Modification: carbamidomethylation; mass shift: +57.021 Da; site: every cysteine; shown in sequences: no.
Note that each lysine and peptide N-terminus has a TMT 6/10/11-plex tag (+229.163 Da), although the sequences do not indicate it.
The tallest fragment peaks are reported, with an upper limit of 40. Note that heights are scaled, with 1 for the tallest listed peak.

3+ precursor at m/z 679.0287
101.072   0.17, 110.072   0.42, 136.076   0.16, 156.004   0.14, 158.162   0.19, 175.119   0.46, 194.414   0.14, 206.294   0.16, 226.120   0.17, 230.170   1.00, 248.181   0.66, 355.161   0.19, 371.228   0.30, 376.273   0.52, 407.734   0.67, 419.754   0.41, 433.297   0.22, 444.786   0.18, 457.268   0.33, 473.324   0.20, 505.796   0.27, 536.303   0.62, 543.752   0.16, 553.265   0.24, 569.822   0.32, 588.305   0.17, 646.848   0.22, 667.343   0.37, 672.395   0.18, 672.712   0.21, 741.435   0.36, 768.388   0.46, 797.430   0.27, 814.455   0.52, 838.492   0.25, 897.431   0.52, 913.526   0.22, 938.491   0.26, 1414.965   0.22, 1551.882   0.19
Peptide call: REAVEVPQETMCK (prob. 99%)
PTMs: only the fixed ones
Monoisotopic mass: 2034.0644 Da
Share of listed intensity explained: 53%
Protein match: Centrosomal protein 350 (CEP350, A0A8V0Y6V7)
Protein's organism: Gallus gallus
Fragment annotation:
immonium Q: 101.072
intact tag: 230.170
internal PQE: 355.161
y1: 376.273
b5++: 407.734
b6++: 457.268
b7++: 505.796
y2: 536.303
y7-NH3++: 553.265
b8++: 569.822
y3: 667.343
y4: 768.388
b5-NH3: 797.430
b5: 814.455
y5: 897.431
b6: 913.526

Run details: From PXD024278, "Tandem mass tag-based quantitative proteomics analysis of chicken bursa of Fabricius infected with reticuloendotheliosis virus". Sample organism: Gallus gallus. Sample details: strain: specific-pathogen-free chicken; material: bursa of Fabricius; fraction: 8. Protease for the digest: trypsin. Spectra were recorded on Q Exactive Plus using HCD fragmentation.